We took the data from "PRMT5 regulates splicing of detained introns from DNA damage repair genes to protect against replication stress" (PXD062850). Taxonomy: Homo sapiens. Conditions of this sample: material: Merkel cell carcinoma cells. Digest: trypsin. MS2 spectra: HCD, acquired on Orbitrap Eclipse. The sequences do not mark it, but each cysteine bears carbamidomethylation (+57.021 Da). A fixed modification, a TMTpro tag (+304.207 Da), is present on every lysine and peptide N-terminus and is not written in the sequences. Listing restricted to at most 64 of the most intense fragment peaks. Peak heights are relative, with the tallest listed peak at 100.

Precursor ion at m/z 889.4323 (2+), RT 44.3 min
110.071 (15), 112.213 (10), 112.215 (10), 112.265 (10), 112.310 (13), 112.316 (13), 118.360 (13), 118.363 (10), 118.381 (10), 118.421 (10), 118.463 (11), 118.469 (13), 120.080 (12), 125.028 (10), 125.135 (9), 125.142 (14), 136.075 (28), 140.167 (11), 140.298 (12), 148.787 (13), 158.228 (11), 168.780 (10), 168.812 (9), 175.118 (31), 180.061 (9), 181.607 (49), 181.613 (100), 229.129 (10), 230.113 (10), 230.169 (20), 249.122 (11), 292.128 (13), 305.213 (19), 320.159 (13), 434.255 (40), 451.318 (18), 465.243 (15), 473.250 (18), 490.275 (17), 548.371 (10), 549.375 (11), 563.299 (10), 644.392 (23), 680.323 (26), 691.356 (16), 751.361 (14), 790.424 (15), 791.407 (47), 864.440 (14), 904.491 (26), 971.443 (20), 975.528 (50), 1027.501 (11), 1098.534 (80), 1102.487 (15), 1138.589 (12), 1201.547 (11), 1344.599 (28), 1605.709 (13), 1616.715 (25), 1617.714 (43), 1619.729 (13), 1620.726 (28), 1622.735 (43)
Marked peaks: 175.118 y1 +R, 490.275 y4 +PFA, 864.440 y8, 1027.501 y9 +Y, 1098.534 y10 +A, 1344.599 y12 +MD, 434.255 b1 +E, 680.323 b3 +MD, 751.361 b4 +A, 971.443 b6 +YG, 1102.487 b7 +M, 1201.547 b8 +V, 229.129 y2-17, 473.250 y4-17, 292.128 int(AYG), 120.080 immonium F, 136.075 immonium Y, 305.213 whole tag
Leading candidate: EMDAYGMVSPFAR (prob. 99%)
Modifications: only the fixed ones; Calculated monoisotopic mass: 1776.8500 Da; Mass error: +0.0 ppm; Bonds covered: 9 of 12; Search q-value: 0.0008; Source protein: GTP-binding protein Rhes (RASD2, Q96D21); Position in protein: 224-236; Protein's organism: Homo sapiens; Precursor neutral mass: 1776.850 Da; Residues the ladder does not order: M2-D3, P10-A12